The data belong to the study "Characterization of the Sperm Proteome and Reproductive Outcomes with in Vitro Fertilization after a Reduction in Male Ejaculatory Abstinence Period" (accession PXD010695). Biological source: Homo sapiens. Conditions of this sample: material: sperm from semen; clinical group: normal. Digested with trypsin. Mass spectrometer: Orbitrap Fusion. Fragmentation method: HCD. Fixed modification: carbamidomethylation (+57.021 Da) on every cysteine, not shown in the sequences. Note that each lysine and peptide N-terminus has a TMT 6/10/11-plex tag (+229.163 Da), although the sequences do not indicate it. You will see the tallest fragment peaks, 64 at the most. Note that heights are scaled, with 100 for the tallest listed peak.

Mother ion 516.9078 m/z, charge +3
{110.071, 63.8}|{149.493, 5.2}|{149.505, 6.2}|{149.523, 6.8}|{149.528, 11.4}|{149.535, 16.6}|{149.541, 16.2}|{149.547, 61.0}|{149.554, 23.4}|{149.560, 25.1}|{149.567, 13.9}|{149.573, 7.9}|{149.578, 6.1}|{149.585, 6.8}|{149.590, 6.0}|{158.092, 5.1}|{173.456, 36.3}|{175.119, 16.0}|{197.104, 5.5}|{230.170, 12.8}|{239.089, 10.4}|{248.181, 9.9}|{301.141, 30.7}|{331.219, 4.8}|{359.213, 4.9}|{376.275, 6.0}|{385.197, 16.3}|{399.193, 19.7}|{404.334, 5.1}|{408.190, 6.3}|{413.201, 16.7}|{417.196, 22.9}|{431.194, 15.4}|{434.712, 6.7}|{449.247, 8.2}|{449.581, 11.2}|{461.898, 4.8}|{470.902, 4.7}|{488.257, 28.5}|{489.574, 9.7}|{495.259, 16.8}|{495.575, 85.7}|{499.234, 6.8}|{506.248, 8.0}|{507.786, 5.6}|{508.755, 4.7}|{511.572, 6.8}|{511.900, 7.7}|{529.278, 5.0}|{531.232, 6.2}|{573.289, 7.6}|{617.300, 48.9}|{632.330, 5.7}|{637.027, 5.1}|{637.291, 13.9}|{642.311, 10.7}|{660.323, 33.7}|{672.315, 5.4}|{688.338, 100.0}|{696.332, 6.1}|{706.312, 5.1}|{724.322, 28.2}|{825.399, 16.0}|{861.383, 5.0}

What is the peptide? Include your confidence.
EM(ox)MSHAEGQQR - 95%

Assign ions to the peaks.
110.071 -> imm. H; 158.092 -> y1-NH3; 175.119 -> y1; 230.170 -> intact tag; 331.219 -> a1; 359.213 -> b1; 413.201 -> y7^2; 431.194 -> b5^2; 488.257 -> y4; 495.575 -> prec-CH4SO^3; 506.248 -> b2; 531.232 -> b7^2; 573.289 -> b3-CH4SO; 617.300 -> y5; 637.291 -> b3; 660.323 -> b4-CH4SO; 688.338 -> y6; 706.312 -> b4-H2O; 724.322 -> b4; 825.399 -> y7; 861.383 -> b5

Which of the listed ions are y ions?
y1, y4, y5, y6 and y7.

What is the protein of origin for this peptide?
Oxysterol-binding protein-related protein 11 (OSBPL11, Q9BXB4), residues 222 to 232.

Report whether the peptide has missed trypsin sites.
There are none.